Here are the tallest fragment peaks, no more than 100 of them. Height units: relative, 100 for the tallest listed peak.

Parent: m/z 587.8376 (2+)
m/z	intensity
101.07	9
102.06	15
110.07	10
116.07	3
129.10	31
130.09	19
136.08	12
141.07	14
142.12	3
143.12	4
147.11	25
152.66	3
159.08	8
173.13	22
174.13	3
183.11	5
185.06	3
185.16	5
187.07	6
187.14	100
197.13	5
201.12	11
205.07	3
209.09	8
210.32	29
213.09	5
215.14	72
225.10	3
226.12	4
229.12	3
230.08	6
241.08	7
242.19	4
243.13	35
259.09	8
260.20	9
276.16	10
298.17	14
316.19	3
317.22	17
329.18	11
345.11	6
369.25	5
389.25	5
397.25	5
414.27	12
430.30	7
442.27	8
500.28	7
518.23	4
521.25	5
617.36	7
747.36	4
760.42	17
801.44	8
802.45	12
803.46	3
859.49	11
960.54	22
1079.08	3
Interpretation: TLTVE(+14.02)TGQLAK
How sure: 90%
Modified residues: methylation on E5
Chemical formula: C51H91N13O18
Monoisotopic mass: 1173.6605 Da
Precursor mass error: +0.1 ppm
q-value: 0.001
Source protein: Polyribonucleotide nucleotidyltransferase (pnp, P50849)
Location: 16-26
Organism: Bacillus subtilis
Measured neutral mass: 1173.661 Da
Order not fixed by the main ion series: T1-L2, T6-A10
Labelled peaks:
ion	m/z
a2	187.14
b2	215.14
int. VE(+14.02)	243.13
y1-H2O	129.10
y1	147.11
y9	960.54
y1-NH3	130.09
y7	760.42
b3-H2O	298.17
int. TG-H2O	141.07
y8	859.49
y2-NH3	201.12
Imm-Q	101.07
int. TG	159.08
y4-NH3	442.27
y6	617.36
b4-H2O	397.25
b2-H2O	197.13
b3	316.19

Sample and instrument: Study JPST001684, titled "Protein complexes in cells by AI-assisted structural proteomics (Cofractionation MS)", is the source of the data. Sample organism: Bacillus subtilis subsp. subtilis str. 168. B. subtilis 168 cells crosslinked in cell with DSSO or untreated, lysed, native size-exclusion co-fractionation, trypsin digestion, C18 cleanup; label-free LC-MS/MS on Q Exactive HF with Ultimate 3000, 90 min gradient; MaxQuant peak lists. The proteins were cleaved with trypsin.